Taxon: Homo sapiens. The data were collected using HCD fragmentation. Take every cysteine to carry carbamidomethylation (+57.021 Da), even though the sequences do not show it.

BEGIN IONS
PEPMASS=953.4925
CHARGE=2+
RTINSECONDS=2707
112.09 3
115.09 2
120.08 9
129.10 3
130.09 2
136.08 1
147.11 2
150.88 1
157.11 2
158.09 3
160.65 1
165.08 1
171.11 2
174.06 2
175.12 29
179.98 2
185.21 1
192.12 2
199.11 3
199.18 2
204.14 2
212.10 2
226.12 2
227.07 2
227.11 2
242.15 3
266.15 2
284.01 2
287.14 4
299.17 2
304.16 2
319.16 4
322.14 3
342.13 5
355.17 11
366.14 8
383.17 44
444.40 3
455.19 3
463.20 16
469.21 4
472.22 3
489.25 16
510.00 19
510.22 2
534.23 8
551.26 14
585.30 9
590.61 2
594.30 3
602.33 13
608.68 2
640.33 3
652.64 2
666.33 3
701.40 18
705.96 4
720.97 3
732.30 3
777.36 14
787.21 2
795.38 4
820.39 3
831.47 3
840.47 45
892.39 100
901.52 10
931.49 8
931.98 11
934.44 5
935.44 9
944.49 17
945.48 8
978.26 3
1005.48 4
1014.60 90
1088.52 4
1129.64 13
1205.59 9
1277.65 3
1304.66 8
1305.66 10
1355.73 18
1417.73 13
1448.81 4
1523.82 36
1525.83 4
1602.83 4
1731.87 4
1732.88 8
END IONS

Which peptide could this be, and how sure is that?
1) [Gln->pyro-Glu]-QDRPAPEDLTVVLGQER: 99%

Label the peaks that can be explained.
892.39 b8; 1014.60 y9; 840.47 y15 2+; 383.17 b3; 1523.82 y14; 175.12 y1; 701.40 y6; 1355.73 y12; 944.49 precursor-H2O 2+; 463.20 b4-NH3; 489.25 y4; 777.36 b7; 551.26 b5; 602.33 y5; 1129.64 y10; 1417.73 b13; 355.17 a3; 901.52 y8; 1305.66 b12 13C; 585.30 y5-NH3; 1205.59 b11; 534.23 b5-NH3; 366.14 b3-NH3; 1304.66 b12; 342.13 int. PED; 1602.83 b15; 1088.52 b10-H2O; 287.14 y2-NH3; 1005.48 b9; 1731.87 b16; 472.22 y4-NH3; 158.09 y1-NH3; 112.09 immonium R-NH3; 594.30 b11-H2O 2+; 831.47 y15-H2O 2+; 199.11 int. PE-CO; 510.22 int. PAPED; 304.16 y2; 171.11 int. LG; 299.17 int. LGQ; 227.07 b2; 157.11 y1-H2O; 227.11 int. PE; 266.15 int. PAP

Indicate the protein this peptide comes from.
Coagulation factor XII (F12, P00748), residues 415 to 431.

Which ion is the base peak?
The annotation at m/z 892.39 is b8, which stands for the first 8 residues (QDRPAPED), charge 1+.